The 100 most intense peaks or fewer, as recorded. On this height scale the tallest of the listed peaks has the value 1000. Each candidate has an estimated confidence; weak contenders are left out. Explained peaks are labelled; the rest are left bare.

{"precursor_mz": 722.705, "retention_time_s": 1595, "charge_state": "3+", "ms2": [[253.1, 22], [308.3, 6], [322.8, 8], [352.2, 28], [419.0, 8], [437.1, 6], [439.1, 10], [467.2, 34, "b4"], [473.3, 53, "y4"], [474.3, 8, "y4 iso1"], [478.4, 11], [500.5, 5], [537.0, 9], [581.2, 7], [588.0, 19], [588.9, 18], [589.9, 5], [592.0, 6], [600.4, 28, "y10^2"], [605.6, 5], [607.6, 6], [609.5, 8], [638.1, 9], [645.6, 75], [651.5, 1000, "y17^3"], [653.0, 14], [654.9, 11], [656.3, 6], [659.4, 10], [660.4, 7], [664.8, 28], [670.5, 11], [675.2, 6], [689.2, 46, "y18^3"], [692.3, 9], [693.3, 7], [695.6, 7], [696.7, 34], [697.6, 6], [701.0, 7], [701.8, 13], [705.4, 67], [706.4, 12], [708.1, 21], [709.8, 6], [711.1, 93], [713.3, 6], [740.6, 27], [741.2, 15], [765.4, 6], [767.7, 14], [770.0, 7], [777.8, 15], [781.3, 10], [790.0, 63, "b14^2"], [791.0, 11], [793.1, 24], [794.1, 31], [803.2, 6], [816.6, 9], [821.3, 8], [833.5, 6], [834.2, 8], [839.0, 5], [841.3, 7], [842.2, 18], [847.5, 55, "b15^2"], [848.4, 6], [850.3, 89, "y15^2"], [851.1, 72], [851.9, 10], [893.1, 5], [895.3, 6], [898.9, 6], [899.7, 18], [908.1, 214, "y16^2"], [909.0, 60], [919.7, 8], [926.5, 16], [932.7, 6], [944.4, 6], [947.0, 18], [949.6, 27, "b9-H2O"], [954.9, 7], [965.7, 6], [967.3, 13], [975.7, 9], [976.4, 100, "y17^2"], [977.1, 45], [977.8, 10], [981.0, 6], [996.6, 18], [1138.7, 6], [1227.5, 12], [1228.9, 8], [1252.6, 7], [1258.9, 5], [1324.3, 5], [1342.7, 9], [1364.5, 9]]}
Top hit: TLHDNGLSEQVRLDDINAR
Reliability: 99%
Modified residues: none | Calculated mass: 2165.0825 Da | Explained intensity: 57% | From protein: ATP phosphoribosyltransferase (hisG, A0A2T5IDA8) | Protein's organism: Trichococcus patagoniensis

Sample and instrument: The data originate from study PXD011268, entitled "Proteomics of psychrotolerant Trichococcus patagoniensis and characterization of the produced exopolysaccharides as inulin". The sample was sourced from Trichococcus patagoniensis. The sample: strain: DSM 18806T; material: cells; treatment: growth at 0 °C; extract: French press lysate, in-gel tryptic digest; fraction: gel slice d. The proteins were cleaved with trypsin. Precursors were fragmented using CID; instrument: LTQ Orbitrap. MS2 resolution: low (0.5 m/z tolerance).